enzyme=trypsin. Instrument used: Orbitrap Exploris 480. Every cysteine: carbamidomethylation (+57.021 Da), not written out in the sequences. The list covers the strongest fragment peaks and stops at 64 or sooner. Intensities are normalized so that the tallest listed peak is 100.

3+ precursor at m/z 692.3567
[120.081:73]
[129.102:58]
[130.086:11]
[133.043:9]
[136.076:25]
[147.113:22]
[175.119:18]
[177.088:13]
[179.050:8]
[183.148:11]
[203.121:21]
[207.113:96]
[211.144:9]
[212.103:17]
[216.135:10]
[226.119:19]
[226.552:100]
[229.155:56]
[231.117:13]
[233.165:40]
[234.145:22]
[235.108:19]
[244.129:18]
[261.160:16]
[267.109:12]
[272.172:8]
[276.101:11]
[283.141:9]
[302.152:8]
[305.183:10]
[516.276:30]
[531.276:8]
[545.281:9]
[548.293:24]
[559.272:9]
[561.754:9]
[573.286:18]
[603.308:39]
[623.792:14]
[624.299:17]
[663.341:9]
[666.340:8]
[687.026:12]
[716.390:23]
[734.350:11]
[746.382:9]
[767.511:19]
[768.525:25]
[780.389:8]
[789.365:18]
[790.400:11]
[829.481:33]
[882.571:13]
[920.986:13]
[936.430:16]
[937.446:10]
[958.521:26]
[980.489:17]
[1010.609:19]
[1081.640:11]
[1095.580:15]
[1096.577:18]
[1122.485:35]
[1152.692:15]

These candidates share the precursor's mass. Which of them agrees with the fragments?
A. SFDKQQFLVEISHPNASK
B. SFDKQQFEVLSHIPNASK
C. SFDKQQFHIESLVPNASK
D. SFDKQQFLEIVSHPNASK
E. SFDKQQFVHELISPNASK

Candidate E, SFDKQQFVHELISPNASK.

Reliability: 99%
Assignments: 120.08 is Imm-F | 129.10 is y1-H2O | 130.09 is y1-NH3 | 147.11 is y1 | 207.11 is a2 | 212.10 is internal PN | 216.14 is y2-H2O | 234.15 is y2 | 235.11 is b2 | 244.13 is internal DK | 267.11 is internal HE | 283.14 is internal PNA | 305.18 is y3 | 516.28 is y5 | 548.29 is y10^2+ | 559.27 is b9^2+ | 603.31 is y6 | 623.79 is b10^2+ | 624.30 is b10^2+ isotope | 663.34 is y17^3+ | 716.39 is y7 | 734.35 is b6 | 780.39 is b13^2+ | 790.40 is y14-H2O^2+ | 829.48 is y8 | 920.99 is y16^2+ | 958.52 is y9 | 980.49 is b8 | 1095.58 is y10 | 1096.58 is y10 isotope